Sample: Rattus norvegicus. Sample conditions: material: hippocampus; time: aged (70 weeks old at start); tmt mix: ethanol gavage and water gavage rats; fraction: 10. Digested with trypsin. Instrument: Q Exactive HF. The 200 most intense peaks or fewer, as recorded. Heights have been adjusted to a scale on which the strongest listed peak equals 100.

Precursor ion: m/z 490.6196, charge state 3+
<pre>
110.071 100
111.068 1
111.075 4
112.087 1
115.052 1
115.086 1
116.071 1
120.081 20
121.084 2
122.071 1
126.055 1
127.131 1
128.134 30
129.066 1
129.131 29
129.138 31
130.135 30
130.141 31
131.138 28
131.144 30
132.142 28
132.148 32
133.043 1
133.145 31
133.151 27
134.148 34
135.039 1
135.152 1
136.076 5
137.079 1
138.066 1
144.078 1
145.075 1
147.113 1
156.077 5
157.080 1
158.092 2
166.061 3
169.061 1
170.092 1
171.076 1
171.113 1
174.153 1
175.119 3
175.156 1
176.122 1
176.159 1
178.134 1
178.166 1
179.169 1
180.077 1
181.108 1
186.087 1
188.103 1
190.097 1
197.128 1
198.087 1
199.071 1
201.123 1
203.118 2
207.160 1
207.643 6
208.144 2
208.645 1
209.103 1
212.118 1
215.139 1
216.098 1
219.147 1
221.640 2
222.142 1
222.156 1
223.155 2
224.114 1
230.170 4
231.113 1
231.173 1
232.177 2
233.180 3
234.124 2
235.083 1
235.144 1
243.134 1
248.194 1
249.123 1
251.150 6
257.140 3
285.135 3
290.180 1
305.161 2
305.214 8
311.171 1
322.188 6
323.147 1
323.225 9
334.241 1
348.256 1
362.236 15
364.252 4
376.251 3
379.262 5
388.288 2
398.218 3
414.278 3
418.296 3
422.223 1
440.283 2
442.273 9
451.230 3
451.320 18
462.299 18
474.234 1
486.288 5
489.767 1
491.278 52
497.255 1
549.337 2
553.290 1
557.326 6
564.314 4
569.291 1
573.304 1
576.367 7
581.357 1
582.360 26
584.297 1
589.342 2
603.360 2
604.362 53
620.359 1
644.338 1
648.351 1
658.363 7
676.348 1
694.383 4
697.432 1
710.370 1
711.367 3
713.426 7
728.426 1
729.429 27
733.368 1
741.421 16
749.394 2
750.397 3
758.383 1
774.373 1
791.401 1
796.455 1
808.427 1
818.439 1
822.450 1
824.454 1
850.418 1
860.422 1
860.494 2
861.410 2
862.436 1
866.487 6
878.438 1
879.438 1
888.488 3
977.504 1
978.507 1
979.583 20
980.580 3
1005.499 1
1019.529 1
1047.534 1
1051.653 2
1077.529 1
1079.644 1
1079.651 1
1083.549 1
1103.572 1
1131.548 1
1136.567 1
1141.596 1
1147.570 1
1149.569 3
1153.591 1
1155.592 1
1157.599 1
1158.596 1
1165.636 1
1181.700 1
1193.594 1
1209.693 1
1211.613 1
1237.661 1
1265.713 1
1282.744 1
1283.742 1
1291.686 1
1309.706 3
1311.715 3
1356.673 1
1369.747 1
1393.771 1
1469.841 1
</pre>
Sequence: (+304.21)-ADLHFMK(+304.21), 99%
Mods: a TMTpro tag on the N-terminus and a TMTpro tag on K7
Calculated monoisotopic mass: 1468.8358 Da
Precursor mass error: +0.8 ppm
Share of listed intensity explained: 68%
Bonds covered: 5 of 6
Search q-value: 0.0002
Taxon: Rattus norvegicus
Order not shown by the fragments: D2-L3
Assignments:
- immonium H, 110.071
- immonium H+i, 111.075
- immonium F, 120.081
- immonium F+i, 121.084
- tag reporter, 127.131
- tag reporter, 128.134
- tag reporter, 129.131
- tag reporter, 129.138
- tag reporter, 130.135
- tag reporter, 130.141
- tag reporter, 131.138
- tag reporter, 131.144
- tag reporter, 132.142
- tag reporter, 132.148
- tag reporter, 133.145
- tag reporter, 133.151
- tag reporter, 134.148
- tag reporter, 135.152
- internal LH-CO, 223.155
- internal LH, 251.150
- internal HF-CO, 257.140
- internal HF, 285.135
- tag ion, 305.214
- a1, 348.256
- b1, 376.251
- internal LHF, 398.218
- y1, 451.320
- a3, 576.367
- y2, 582.360
- b3, 604.362
- a4, 713.426
- y3, 729.429
- b4, 741.421
- a5, 860.494
- y4, 866.487
- b5, 888.488
- b6, 1019.529
- precursor, 1469.841